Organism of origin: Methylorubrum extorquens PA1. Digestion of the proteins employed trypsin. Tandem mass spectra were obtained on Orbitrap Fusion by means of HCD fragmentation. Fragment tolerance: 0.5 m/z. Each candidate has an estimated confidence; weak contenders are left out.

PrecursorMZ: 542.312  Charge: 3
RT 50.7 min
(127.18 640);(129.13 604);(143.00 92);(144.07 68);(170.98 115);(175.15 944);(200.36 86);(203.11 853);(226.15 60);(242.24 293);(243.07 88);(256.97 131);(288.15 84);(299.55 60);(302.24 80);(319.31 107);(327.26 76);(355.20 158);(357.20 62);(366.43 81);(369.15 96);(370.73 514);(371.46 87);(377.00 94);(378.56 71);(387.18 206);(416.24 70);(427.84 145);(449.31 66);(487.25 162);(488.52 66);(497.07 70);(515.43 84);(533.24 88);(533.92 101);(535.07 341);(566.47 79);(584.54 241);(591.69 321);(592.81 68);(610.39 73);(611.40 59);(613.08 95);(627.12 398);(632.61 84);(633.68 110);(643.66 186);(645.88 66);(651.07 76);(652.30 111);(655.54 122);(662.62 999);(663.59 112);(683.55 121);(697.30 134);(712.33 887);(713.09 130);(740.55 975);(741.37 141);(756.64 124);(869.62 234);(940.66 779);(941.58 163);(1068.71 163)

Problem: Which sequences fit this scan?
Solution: AMVAALKAEPGAQVLR, probability 99%

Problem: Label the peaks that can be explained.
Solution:
mz,ion
288.15,y2 +LR
387.18,y3 +V
515.43,y4 +Q
643.66,y6 +GA
740.55,y7 +P
869.62,y8 +E
940.66,y9 +A
1068.71,y10 +K
535.07,y10^2
357.20,y10^3
591.69,y11^2 +L
627.12,y12^2 +A
662.62,y13^2 +A
712.33,y14^2 +V
203.11,b2 +AM
302.24,b3 +V
756.64,b8
355.20,b4-18
416.24,a5
175.15,y1 or a2
741.37,y7 M+1
941.58,y9 M+1

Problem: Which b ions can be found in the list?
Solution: b2, b3 and b8.